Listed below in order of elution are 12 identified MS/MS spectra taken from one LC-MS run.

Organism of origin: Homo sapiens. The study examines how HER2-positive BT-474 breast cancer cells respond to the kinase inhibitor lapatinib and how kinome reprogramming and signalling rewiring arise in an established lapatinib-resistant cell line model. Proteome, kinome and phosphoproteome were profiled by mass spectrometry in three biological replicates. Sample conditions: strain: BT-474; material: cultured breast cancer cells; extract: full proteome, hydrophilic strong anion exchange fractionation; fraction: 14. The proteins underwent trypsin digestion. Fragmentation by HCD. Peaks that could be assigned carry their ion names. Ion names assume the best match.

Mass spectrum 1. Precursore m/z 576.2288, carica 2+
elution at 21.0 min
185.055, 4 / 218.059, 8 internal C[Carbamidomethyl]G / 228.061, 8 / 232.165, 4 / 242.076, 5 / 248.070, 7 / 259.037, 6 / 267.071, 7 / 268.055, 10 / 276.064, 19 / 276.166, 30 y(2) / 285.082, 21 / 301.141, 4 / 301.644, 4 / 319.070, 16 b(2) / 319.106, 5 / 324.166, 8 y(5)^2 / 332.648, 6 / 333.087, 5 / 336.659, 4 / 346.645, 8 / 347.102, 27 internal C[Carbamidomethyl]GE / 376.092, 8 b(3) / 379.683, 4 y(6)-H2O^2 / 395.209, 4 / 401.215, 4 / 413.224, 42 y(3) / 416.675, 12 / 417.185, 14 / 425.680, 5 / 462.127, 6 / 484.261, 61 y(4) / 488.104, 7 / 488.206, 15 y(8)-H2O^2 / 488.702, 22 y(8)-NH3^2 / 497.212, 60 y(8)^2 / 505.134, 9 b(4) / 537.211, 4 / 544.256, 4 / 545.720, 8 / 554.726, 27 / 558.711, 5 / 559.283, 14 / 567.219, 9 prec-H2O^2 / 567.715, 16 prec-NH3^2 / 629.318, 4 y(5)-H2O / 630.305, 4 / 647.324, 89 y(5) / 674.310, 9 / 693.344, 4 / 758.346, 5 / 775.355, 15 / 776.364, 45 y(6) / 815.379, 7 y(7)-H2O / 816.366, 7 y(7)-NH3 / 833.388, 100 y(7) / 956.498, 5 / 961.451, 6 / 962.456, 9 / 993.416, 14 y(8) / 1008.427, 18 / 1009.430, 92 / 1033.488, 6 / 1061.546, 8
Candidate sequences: {"[Carbamyl]-DC[Carbamidomethyl]GEYAHTR": "99%"}
Species: Homo sapiens

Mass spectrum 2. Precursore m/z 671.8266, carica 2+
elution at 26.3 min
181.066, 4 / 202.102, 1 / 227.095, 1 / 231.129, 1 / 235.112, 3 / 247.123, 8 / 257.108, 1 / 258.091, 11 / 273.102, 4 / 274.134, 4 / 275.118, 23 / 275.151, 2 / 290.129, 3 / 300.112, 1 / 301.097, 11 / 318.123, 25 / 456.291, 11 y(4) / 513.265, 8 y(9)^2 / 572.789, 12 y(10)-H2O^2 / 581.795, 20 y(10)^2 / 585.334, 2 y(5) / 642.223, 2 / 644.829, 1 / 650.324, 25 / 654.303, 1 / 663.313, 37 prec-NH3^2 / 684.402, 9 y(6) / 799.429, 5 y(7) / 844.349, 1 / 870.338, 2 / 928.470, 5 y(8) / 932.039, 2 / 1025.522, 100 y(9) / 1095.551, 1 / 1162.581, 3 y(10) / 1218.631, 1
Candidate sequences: {"[Carbamyl]-HHPEDVEPALR": "99%"}
Species: Homo sapiens

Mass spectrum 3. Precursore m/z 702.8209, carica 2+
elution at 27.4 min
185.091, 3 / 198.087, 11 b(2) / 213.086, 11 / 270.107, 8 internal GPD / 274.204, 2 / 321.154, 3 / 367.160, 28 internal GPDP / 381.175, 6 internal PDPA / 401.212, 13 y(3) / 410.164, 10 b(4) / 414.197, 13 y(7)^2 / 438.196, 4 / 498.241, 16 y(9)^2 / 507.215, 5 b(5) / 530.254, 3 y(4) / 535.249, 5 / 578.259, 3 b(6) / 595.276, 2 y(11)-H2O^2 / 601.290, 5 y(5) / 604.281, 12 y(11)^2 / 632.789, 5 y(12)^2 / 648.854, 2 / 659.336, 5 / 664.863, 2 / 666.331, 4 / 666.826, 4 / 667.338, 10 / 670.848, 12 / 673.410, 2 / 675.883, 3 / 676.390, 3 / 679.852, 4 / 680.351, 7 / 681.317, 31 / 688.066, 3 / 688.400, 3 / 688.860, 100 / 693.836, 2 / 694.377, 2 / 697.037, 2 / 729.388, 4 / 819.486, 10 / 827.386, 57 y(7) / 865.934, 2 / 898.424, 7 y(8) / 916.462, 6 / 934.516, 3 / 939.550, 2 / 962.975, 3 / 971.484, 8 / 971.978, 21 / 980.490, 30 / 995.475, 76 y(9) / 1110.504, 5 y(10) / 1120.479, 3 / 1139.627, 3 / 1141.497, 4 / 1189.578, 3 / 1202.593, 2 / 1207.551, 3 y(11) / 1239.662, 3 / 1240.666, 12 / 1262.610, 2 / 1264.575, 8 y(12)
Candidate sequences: {"[Carbamyl]-PGPDPAPEAEPER": "99%"}
Species: Homo sapiens

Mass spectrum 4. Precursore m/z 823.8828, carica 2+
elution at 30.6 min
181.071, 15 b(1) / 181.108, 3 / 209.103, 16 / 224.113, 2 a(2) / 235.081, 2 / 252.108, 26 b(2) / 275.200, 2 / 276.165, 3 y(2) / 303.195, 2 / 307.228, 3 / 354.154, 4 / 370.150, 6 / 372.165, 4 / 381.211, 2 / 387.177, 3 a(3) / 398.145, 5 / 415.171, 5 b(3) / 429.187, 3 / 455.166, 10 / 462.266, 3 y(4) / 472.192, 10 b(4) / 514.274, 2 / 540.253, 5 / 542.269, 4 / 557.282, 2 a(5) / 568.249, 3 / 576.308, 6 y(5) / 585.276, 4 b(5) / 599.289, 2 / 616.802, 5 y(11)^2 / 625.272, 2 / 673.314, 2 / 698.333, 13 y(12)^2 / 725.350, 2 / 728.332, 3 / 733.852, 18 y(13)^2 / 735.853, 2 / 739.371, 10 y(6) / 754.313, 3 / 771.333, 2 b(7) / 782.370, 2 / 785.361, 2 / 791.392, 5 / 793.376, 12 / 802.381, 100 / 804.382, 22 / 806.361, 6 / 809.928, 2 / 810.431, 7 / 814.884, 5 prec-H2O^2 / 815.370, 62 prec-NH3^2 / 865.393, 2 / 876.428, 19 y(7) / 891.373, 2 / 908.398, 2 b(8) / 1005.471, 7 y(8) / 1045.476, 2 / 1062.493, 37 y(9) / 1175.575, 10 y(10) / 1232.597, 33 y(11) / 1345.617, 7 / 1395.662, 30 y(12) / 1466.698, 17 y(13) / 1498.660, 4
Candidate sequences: {"[Carbamyl]-HAYGLGEHYNSVTR": "99%"}
Species: Homo sapiens

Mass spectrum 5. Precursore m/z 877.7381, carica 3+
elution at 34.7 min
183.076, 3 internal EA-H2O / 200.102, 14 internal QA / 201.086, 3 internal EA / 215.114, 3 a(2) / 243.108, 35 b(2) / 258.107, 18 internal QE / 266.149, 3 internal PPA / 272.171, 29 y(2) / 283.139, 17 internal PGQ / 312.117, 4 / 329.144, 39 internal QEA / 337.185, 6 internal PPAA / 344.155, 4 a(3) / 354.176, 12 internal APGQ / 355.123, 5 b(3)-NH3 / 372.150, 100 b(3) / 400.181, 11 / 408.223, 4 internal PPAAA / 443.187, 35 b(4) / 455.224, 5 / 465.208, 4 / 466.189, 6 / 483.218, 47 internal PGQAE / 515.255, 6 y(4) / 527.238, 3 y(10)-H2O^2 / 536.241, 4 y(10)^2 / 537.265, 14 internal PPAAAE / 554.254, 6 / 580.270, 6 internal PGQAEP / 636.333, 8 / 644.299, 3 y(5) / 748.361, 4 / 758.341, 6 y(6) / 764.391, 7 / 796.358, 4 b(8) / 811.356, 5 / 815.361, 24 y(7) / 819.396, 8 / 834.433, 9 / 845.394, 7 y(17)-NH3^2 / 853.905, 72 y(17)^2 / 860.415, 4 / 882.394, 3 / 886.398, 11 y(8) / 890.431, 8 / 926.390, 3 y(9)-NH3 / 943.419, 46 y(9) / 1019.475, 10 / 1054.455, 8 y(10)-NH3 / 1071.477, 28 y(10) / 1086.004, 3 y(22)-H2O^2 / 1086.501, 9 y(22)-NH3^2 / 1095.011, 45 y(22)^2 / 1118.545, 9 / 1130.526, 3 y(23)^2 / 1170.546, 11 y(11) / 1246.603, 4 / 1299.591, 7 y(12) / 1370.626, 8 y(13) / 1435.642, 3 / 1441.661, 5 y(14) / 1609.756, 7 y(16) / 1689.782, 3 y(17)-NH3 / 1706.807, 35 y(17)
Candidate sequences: {"[Carbamyl]-AQEAPGQAEPPAAAEVQGAGNENEPR": "99%"}
Species: Homo sapiens

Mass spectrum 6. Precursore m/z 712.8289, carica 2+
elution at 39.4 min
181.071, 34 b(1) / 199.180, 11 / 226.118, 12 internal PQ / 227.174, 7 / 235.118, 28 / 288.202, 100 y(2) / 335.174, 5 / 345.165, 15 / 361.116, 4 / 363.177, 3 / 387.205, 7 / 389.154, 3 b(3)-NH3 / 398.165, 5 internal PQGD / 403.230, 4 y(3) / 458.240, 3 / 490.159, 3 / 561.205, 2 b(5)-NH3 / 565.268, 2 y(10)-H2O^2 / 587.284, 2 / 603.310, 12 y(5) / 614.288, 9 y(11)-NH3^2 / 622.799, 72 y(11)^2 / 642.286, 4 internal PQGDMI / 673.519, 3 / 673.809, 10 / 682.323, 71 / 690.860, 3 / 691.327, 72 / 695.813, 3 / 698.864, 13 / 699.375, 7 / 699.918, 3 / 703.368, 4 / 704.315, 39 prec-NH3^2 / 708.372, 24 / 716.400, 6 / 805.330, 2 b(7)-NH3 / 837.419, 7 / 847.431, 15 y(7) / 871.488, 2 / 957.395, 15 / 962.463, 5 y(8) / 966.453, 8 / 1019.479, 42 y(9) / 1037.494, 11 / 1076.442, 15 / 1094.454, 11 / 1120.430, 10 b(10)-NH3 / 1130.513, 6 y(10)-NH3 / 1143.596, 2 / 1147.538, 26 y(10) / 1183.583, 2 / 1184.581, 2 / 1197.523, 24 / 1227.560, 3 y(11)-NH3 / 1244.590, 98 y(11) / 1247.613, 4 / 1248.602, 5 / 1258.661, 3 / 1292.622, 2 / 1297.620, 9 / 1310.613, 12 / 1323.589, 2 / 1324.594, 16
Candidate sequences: {"[Carbamyl]-HPQGDMIAEDIR": "99%"}
Species: Homo sapiens

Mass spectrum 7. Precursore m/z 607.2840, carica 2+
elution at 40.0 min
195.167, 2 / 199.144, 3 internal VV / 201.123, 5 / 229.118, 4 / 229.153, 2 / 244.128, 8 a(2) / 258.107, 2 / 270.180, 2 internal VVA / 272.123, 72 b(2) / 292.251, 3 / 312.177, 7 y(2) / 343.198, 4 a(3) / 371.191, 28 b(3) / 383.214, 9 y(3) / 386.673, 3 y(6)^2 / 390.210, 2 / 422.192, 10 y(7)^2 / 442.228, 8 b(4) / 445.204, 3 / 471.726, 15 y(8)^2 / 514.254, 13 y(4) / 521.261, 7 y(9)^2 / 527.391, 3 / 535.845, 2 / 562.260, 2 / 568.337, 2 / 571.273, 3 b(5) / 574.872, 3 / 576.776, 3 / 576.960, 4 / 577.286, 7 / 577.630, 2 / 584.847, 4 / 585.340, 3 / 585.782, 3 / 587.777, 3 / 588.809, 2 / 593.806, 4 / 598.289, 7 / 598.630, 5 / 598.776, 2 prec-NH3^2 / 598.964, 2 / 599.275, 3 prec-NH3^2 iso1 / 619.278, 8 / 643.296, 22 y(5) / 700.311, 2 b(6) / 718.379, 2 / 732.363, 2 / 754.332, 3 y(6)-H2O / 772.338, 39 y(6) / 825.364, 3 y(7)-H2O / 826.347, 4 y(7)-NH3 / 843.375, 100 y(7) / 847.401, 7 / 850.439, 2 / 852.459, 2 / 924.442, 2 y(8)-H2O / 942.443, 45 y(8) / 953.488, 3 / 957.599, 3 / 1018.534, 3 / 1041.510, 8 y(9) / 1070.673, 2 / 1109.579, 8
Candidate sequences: {"[Carbamyl]-EVVAEEMAHR": "99%"}
Species: Homo sapiens

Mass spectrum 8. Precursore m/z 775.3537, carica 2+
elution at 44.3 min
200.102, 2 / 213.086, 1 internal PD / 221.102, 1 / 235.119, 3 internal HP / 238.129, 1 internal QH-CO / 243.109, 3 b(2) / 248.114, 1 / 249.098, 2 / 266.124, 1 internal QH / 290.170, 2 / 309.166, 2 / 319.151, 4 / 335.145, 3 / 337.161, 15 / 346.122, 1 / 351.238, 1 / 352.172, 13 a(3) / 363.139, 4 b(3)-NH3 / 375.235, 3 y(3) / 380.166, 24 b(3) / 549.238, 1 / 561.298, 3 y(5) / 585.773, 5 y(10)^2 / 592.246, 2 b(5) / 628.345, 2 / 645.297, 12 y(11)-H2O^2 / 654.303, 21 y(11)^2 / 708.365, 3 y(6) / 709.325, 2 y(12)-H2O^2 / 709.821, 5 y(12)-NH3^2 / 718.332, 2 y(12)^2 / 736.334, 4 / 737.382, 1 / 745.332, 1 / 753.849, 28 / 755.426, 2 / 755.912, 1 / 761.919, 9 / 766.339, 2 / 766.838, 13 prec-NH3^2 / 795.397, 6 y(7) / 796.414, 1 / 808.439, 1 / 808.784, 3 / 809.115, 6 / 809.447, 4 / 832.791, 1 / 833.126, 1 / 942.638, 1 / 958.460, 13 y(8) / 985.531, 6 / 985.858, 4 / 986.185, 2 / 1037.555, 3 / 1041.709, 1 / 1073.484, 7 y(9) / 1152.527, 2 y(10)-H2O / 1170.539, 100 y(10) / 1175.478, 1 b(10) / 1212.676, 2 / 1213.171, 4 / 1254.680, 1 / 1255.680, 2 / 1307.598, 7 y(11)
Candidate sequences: {"[Carbamyl]-AQHPDYSFGELSR": "99%"}
Species: Homo sapiens

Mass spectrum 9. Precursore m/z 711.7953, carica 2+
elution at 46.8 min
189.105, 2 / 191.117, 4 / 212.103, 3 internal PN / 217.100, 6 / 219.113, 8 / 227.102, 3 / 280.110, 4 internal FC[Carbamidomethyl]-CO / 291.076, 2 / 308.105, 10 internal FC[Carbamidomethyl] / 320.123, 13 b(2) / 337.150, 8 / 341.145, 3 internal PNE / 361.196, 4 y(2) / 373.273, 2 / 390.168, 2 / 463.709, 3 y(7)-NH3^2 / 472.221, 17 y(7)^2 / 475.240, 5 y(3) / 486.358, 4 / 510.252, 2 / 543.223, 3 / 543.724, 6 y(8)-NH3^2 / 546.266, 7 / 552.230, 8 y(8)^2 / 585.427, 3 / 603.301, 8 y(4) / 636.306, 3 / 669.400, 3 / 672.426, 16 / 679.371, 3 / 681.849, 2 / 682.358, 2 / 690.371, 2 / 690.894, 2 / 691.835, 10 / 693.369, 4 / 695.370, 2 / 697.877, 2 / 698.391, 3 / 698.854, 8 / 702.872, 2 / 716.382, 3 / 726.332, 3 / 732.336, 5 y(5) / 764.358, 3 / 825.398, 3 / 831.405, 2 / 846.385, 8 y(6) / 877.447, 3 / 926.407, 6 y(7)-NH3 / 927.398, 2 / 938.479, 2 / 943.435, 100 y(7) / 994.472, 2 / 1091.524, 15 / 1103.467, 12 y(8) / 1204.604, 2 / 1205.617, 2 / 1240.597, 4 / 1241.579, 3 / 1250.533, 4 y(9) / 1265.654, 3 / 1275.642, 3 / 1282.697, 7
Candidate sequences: {"[Carbamyl]-EFC[Carbamidomethyl]PNEQNWR": "99%"}
Species: Homo sapiens

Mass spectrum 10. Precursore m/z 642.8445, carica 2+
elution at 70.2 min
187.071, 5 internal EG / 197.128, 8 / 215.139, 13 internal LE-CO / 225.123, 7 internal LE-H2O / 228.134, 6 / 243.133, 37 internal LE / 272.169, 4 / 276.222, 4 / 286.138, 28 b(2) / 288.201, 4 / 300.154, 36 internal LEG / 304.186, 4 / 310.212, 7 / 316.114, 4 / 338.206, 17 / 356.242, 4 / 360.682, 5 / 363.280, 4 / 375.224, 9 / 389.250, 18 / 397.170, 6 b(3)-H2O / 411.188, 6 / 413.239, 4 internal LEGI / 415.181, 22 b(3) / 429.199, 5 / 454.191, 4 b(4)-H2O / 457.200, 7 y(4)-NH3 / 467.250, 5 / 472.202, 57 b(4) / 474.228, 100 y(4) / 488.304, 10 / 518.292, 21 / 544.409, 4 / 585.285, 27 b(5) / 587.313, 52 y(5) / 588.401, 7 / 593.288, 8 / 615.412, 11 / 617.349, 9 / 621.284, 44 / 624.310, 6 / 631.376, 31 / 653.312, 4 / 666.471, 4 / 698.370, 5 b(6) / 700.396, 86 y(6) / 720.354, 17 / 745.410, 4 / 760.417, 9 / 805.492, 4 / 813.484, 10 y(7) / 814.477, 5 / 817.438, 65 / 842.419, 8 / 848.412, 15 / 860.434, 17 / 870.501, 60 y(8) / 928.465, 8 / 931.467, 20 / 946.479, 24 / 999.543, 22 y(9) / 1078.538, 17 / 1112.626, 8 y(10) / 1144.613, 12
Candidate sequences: {"[Carbamyl]-ELEGILLPSDR": "99%"}
Species: Homo sapiens

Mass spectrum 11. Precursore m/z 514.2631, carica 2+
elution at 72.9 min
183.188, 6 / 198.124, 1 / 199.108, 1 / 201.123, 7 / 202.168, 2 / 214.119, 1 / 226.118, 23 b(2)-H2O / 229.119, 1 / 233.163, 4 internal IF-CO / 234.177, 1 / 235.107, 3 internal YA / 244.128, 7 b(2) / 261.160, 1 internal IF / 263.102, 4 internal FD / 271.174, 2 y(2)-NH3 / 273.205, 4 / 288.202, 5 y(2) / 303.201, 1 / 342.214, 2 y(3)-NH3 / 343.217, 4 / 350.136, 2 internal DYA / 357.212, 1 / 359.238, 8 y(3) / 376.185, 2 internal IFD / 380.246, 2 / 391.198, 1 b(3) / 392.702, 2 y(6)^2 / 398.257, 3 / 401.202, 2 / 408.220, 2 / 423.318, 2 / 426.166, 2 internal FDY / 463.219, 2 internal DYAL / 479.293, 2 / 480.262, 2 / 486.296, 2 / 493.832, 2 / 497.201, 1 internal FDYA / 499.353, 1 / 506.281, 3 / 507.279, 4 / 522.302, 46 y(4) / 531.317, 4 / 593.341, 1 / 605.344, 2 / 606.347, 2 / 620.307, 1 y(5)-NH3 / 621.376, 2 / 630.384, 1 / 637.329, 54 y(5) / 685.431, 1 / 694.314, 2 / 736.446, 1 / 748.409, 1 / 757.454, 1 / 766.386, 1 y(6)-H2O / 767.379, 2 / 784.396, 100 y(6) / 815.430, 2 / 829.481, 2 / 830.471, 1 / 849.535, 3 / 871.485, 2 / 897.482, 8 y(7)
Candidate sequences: {"[Carbamyl]-SIFDYALR": "99%"}
Species: Homo sapiens

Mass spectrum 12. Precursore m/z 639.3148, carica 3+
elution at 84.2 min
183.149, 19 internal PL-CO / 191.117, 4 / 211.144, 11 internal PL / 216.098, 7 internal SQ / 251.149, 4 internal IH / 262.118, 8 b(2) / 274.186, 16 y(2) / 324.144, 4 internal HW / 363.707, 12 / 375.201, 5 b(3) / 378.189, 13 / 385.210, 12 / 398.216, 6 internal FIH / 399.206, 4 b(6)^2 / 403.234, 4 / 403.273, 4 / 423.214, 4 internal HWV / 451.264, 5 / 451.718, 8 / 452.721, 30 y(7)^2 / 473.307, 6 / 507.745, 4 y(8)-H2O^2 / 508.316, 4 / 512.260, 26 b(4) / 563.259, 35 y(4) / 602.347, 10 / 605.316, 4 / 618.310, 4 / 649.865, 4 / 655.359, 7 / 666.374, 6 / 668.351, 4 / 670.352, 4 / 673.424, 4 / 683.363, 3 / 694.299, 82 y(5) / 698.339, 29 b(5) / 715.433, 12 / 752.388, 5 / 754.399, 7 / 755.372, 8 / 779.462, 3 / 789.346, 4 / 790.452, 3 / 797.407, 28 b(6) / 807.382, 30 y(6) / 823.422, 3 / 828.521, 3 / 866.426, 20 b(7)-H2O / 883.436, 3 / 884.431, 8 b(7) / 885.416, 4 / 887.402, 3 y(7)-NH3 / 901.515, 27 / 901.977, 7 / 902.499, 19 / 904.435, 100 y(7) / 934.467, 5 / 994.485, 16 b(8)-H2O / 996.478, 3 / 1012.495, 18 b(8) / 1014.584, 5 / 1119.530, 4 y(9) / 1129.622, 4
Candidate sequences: {"[Carbamyl]-AFIHWVSQPLMC[Carbamidomethyl]EVR": "99%"}
Species: Homo sapiens